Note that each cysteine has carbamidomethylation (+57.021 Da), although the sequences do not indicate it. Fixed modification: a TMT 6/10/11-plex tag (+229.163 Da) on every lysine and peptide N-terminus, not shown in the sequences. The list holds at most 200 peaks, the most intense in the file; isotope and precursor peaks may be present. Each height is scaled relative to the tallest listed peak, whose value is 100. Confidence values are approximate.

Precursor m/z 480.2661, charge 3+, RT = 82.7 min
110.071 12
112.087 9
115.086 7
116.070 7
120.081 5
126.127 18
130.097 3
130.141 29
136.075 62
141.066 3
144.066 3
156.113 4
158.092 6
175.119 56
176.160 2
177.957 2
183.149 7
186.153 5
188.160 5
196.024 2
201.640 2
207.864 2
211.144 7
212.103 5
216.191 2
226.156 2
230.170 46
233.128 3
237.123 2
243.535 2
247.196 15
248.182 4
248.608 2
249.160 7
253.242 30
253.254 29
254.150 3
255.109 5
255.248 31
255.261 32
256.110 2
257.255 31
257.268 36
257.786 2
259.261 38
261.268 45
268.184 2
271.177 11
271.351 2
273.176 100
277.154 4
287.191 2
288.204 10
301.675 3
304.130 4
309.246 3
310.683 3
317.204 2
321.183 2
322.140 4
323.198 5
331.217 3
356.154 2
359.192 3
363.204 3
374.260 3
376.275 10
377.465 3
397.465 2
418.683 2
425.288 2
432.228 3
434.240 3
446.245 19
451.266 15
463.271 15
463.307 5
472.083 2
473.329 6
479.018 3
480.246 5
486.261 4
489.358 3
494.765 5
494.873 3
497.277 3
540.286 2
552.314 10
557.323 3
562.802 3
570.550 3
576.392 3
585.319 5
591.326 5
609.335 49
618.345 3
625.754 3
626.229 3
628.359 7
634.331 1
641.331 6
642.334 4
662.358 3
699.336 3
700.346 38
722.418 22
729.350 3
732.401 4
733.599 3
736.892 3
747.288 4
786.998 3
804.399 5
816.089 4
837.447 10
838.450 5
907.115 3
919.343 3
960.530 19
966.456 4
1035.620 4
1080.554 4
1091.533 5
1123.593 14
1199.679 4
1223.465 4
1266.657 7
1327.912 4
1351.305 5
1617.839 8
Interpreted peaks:
ion	m/z
y1+	175.119
y2+	288.204
y3+	451.266
y4+	552.314
y5+	609.335
y6+	722.418
y7+	837.447
y8++	497.277
b1+	331.217
b2+	446.245
b3++	301.675
b4++	359.192
b7++	494.765
y1-NH3+	158.092
y2-NH3+	271.177
y3-NH3+	434.240
y5-H2O+	591.326
b3-NH3+	585.319
b4-NH3+	700.346
int(GTY-H2O)	304.130
int(GTY)	322.140
immonium R-NH3	112.087
immonium Y	136.075
intact tag	230.170
reporter ion	126.127
reporter ion	130.141
y7+ isotope	838.450
Proposed peptides:
- TDRDLGTYIR, high
Molecular formula: C59[13C]4H104N17[15N]O20; Calculated monoisotopic mass: 1437.7779 Da; Error: -1.0 ppm; Bond coverage: 9 of 9; Species: Mytilus galloprovincialis; Precursor neutral mass: 1437.776 Da

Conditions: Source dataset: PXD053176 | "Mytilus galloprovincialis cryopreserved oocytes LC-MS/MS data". The origin of the sample is Mytilus galloprovincialis. Sample details: material: oocytes; multiplexed conditions: seawater control, DMSO 1.5 M, ethylene glycol 1.5 M, each cryoprotectant with flash freezing or monitored slow freezing; fraction: 3. Digestion: trypsin. The experiment used LTQ Orbitrap Elite as its mass spectrometer.